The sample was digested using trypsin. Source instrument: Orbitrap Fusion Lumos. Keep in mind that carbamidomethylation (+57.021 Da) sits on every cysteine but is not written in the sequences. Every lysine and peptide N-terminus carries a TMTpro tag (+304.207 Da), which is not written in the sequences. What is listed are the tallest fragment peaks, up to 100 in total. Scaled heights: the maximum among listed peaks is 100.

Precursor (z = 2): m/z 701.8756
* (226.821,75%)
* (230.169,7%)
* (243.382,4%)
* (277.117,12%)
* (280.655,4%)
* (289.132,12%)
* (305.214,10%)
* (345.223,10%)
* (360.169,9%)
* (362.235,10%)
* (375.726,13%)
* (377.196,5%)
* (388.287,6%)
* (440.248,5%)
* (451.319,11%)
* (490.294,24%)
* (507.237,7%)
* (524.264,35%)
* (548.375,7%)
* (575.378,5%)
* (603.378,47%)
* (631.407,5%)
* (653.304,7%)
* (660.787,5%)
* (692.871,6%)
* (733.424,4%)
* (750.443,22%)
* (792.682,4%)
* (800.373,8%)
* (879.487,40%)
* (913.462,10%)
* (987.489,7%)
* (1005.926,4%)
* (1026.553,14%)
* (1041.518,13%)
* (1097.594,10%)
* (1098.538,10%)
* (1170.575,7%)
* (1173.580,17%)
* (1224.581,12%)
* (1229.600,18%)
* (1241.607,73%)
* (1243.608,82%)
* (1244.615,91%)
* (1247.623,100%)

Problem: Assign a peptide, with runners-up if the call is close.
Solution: GQIFEFAMR
Posterior probability: 0.99

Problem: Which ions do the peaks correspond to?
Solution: 289.132 [y2-NH3]; 305.214 [intact tag]; 360.169 [y3-NH3]; 362.235 [b1]; 377.196 [y3]; 490.294 [b2]; 507.237 [y4-NH3]; 524.264 [y4]; 575.378 [a3]; 603.378 [b3]; 653.304 [y5]; 692.871 [prec-H2O++]; 733.424 [b4-NH3]; 750.443 [b4]; 800.373 [y6]; 879.487 [b5]; 913.462 [y7]; 1026.553 [b6]; 1041.518 [y8]; 1097.594 [b7]